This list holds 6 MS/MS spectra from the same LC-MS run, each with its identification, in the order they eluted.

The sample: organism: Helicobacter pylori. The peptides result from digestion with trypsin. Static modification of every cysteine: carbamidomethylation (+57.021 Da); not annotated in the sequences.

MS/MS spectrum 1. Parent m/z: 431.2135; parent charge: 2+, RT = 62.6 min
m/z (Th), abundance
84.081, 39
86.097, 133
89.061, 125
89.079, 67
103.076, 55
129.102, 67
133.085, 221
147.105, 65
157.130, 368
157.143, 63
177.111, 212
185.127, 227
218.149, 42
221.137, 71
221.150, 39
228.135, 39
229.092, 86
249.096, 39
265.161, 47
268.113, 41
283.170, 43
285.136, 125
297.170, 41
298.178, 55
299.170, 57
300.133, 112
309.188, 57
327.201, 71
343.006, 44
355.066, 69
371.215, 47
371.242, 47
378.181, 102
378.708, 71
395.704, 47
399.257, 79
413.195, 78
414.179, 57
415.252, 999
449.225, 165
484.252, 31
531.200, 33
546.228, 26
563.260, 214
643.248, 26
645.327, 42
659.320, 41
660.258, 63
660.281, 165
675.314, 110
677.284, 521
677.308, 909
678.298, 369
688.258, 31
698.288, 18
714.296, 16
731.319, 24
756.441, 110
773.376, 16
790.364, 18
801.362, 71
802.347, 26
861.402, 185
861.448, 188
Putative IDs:
1. AINNACAK (99%)
Monoisotopic mass: 860.4174 Da
Residues the ladder does not order: A7-K8
Peaks accounted for: y2 (218.149), y3 (378.181), y4 (449.225), y5 (563.260), y6 (677.308), y7++ (395.704), b2 (185.127), b3 (299.170), b5 (484.252), y1-H2O (129.102), y5-NH3 (546.228), y6-NH3 (660.281), y7-NH3 (773.376), b7-NH3 (698.288), int(NNA) (300.133), immonium K-NH3 (84.081), immonium L/I (86.097)

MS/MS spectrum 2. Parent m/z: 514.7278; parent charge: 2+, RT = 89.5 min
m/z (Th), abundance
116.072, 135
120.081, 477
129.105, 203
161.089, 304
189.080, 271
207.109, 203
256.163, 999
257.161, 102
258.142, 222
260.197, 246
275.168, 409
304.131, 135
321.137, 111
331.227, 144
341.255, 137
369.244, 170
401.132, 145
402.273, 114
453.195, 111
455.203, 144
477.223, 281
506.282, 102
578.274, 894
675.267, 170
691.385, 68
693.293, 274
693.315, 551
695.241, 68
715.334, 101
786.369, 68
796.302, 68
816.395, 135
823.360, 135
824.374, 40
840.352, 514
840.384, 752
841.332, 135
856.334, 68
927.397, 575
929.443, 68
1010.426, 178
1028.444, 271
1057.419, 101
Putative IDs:
1. TSFDTSDQK (99%)
Monoisotopic mass: 1027.4458 Da
Residues the ladder does not order: S6-D7, Q8-K9
Peaks accounted for: y2 (275.168), y4 (477.223), y5 (578.274), y6 (693.315), y7 (840.384), y8 (927.397), y2-H2O (257.161), y2-NH3 (258.142), y7-NH3 (823.360), y8-H2O++ (455.203), a2 (161.089), prec (1028.444), immonium F (120.081)

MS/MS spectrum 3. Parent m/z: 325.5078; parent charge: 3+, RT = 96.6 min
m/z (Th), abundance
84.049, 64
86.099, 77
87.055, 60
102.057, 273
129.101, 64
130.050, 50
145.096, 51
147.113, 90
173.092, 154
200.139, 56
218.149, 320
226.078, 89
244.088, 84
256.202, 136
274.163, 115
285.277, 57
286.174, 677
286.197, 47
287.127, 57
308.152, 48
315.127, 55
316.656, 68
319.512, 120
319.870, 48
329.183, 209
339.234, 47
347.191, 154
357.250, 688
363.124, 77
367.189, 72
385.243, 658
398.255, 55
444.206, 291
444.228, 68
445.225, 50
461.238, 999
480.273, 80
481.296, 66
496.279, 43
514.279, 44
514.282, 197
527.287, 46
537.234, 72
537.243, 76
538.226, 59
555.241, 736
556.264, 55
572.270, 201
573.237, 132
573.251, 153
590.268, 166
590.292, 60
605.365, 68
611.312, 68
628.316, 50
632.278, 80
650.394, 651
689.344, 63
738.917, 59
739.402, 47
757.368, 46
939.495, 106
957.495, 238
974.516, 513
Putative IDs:
1. TALVENEAK (99%)
Monoisotopic mass: 973.5080 Da
Residues the ladder does not order: T1-A2
Peaks accounted for: y1 (147.113), y2 (218.149), y3 (347.191), y4 (461.238), y5 (590.268), y6 (689.344), b2 (173.092), b3 (286.174), b4 (385.243), b5 (514.282), b7 (757.368), y1-H2O (129.101), y2-H2O (200.139), y3-H2O (329.183), y4-NH3 (444.206), y5-H2O (572.270), y5-NH3 (573.251), y5-NH3++ (287.127), b5-H2O (496.279), b6-NH3 (611.312), a2 (145.096), a4 (357.250), prec-H2O+++ (319.512), prec (974.516), int(NEA) (315.127), immonium L/I (86.099), immonium N (87.055)

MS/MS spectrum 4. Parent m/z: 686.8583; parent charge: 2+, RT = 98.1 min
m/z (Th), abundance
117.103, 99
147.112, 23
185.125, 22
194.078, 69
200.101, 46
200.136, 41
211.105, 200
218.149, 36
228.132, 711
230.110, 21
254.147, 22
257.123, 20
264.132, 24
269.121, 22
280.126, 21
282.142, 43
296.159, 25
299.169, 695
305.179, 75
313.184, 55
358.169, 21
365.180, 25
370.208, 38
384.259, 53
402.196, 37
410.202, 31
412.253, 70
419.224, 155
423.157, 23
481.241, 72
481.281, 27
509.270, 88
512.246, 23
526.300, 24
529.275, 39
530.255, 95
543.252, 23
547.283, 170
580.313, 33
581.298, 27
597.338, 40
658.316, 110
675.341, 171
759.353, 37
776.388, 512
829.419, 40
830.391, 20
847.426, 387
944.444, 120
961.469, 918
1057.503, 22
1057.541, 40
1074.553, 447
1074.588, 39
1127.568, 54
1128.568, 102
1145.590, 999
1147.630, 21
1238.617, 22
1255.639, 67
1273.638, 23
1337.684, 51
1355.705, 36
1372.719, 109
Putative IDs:
1. VQALNATQQNSAK (99%)
Monoisotopic mass: 1371.7106 Da
Residues the ladder does not order: none
Peaks accounted for: y1 (147.112), y2 (218.149), y3 (305.179), y4 (419.224), y5 (547.283), y6 (675.341), y7 (776.388), y8 (847.426), y9 (961.469), y9++ (481.241), y10 (1074.553), y11 (1145.590), y12 (1273.638), b2 (228.132), b3 (299.169), b4 (412.253), b5 (526.300), b6 (597.338), y4-NH3 (402.196), y5-H2O (529.275), y5-NH3 (530.255), y6-NH3 (658.316), y7-NH3 (759.353), y8-H2O (829.419), y8-NH3 (830.391), y9-NH3 (944.444), y10-NH3 (1057.541), y11-H2O (1127.568), y11-NH3 (1128.568), y12-H2O (1255.639), b2-NH3 (211.105), b3-NH3 (282.142), b5-NH3 (509.270), b6-NH3 (580.313), a2 (200.136), a4 (384.259), prec (1372.719), int(QA) (200.101), int(QQ) (257.123), int(QAL) (313.184), int(TQQ) (358.169), int(ALNA) (370.208)

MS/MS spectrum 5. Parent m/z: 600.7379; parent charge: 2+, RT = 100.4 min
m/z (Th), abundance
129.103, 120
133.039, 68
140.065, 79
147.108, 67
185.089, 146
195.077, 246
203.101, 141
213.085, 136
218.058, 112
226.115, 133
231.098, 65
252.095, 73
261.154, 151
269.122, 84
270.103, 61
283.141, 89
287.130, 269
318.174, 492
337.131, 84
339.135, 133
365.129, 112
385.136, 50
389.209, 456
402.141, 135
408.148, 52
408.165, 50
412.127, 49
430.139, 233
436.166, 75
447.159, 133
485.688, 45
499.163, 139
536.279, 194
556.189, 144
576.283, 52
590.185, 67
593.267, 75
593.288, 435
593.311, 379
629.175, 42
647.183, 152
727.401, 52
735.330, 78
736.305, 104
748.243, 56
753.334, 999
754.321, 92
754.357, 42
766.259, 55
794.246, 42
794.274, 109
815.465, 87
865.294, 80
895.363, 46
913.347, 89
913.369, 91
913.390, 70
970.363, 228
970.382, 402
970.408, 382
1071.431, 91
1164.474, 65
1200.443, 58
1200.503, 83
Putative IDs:
1. ETGCCGFAGNK (99%)
Monoisotopic mass: 1199.4699 Da
Residues the ladder does not order: N10-K11
Peaks accounted for: y2 (261.154), y3 (318.174), y4 (389.209), y5 (536.279), y6 (593.311), y7 (753.334), y8 (913.369), y9 (970.382), y9++ (485.688), y10 (1071.431), b2 (231.098), y1-H2O (129.103), y6-NH3 (576.283), y7-NH3 (736.305), b2-H2O (213.085), b3-H2O (270.103), b4-H2O (430.139), b6-H2O (647.183), b7-H2O (794.246), b8-H2O (865.294), a2 (203.101), int(GC) (218.058), int(CGF) (365.129), int(CGFA) (436.166)

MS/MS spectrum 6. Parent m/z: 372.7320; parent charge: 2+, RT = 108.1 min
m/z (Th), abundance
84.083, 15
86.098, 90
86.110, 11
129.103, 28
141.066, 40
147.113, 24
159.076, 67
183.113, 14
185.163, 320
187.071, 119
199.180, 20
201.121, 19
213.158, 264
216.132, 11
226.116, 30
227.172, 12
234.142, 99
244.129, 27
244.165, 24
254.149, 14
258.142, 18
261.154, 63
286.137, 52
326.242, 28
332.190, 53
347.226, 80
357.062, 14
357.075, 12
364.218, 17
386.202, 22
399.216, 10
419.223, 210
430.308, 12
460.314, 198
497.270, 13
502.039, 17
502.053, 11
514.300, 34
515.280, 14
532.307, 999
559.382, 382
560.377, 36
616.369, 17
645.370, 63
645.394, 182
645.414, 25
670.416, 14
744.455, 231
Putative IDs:
1. VLLSANK (99%)
Monoisotopic mass: 743.4541 Da
Residues the ladder does not order: none
Peaks accounted for: y1 (147.113), y2 (261.154), y3 (332.190), y4 (419.223), y5 (532.307), y6 (645.394), b2 (213.158), b3 (326.242), y1-H2O (129.103), y2-NH3 (244.129), y5-H2O (514.300), y5-NH3 (515.280), y5-NH3++ (258.142), a2 (185.163), prec-NH3++ (364.218), prec (744.455), int(SA-H2O) (141.066), int(SA) (159.076), int(LS-H2O) (183.113), int(LL-CO) (199.180), int(LS) (201.121), int(LL) (227.172), int(LSAN) (386.202)